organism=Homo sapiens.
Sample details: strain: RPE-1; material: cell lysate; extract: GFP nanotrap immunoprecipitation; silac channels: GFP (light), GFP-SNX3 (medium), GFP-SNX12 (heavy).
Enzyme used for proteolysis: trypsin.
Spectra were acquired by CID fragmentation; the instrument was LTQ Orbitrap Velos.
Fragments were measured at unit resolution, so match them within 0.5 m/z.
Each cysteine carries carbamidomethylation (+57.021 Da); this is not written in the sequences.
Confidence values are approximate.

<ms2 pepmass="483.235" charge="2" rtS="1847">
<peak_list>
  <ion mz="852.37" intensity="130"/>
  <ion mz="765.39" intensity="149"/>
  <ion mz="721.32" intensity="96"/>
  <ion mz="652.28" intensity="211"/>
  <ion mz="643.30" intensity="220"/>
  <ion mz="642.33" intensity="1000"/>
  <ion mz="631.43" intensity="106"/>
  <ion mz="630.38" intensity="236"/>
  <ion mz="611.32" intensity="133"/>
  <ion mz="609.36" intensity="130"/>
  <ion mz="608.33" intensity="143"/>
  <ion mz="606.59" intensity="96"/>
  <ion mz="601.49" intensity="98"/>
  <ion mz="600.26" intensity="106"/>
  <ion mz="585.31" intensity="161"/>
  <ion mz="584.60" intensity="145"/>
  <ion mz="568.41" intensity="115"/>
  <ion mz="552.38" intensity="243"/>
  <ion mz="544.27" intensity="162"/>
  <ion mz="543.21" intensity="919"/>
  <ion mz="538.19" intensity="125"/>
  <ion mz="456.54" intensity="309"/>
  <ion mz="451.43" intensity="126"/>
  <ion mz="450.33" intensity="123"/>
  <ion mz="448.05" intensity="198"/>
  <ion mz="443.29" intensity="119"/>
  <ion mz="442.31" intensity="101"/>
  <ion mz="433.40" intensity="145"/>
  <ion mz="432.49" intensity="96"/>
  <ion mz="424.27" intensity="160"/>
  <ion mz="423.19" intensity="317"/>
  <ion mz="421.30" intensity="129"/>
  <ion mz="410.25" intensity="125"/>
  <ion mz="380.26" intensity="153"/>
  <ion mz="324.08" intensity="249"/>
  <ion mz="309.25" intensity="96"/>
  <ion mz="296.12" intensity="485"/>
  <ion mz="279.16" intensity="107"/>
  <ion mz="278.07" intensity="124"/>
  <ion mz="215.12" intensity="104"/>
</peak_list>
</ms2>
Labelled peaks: 380.26 is y3 +QAR[+6.0201] | 543.21 is y4 +Y | 642.33 is y5 +V | 324.08 is b2 +CY | 423.19 is b3 +V | 296.12 is a2 | 544.27 is y4 iso1 | 643.30 is y5 iso1
Peptide call: CYVYQAR[+6.0201] 0.90
Chemical formula: C36[13C]6H62N12O12S
Monoisotopic mass: 964.4532 Da
Matched intensity: 44%
Bonds covered: 3 of 6
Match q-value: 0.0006
Order not shown by the fragments: C1-Y2, Q5-R7